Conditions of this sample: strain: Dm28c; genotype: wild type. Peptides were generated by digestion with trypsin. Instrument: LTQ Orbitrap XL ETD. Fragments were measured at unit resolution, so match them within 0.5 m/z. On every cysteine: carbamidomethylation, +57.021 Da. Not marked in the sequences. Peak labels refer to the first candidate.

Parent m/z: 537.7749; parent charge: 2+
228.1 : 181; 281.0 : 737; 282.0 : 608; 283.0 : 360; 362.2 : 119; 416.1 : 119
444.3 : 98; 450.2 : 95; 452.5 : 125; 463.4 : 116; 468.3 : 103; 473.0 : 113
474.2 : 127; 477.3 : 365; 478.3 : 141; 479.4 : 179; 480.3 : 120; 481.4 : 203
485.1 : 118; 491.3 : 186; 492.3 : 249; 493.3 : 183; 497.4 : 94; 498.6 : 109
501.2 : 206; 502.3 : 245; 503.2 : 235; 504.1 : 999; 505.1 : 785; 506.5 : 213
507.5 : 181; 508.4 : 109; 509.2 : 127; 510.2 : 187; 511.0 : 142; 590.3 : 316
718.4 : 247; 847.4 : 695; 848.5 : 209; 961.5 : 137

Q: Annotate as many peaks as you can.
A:
mz,ion
228.1,b2+
362.2,y3+
468.3,b4-NH3+
477.3,y4+
478.3,y4+ M+1
481.4,y8++
590.3,y5+
718.4,y6+
847.4,y7+
848.5,y7+ M+1
961.5,y8+

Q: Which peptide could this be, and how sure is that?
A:
- INEQLDNTK | confident, 99%